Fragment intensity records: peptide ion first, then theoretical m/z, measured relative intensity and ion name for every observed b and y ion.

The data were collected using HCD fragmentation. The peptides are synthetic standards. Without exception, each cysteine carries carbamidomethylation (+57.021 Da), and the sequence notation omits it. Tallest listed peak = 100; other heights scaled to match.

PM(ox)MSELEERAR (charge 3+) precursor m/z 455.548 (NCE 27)
175.119 : 5.0 = y1+
201.632 : 2.0 = y3++
245.095 : 17.0 = b2+
266.154 : 25.0 = y4++
376.136 : 3.0 = b3+
387.217 : 12.0 = y6++
451.738 : 4.0 = y7++
495.254 : 24.0 = y8++
560.774 : 100.0 = y9++
592.211 : 3.0 = b5+
634.292 : 62.0 = y10++

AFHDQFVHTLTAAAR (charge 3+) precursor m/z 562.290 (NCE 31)
175.119 : 32.2 = y1+
219.113 : 46.7 = b2+
246.156 : 3.3 = y2+
317.193 : 7.8 = y3+
356.172 : 32.2 = b3+
373.666 : 1.1 = b6++
388.230 : 22.2 = y4+
420.738 : 33.3 = y8++
470.272 : 6.7 = y9++
471.199 : 13.3 = b4+
489.278 : 82.3 = y5+
491.730 : 33.3 = b8++
542.254 : 23.3 = b9++
543.806 : 7.8 = y10++
599.257 : 6.7 = b5+
602.362 : 68.9 = y6+
607.836 : 11.1 = y11++
649.320 : 3.3 = b11++
665.349 : 65.5 = y12++
703.410 : 100.0 = y7+
733.879 : 52.2 = y13++
746.326 : 26.7 = b6+
807.413 : 3.3 = y14++
840.469 : 32.2 = y8+
845.394 : 27.8 = b7+
939.537 : 7.8 = y9+
982.453 : 2.2 = b8+
1086.605 : 4.4 = y10+
1214.664 : 3.3 = y11+

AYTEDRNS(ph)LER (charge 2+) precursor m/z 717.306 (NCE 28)
175.119 : 100.0 = y1+
235.108 : 18.0 = b2+
304.162 : 28.0 = y2+
336.155 : 16.0 = b3+
417.246 : 72.0 = y3+
427.698 : 58.0 = y6++
485.211 : 20.0 = y7++
580.225 : 20.0 = b5+
584.244 : 16.0 = y4+
600.256 : 58.0 = y9++
681.788 : 18.0 = y10++
698.287 : 14.0 = y5+
736.326 : 16.0 = b6+
850.369 : 16.0 = b7+
854.388 : 36.0 = y6+
969.415 : 7.0 = y7+
1199.505 : 7.0 = y9+
1259.494 : 44.0 = b10+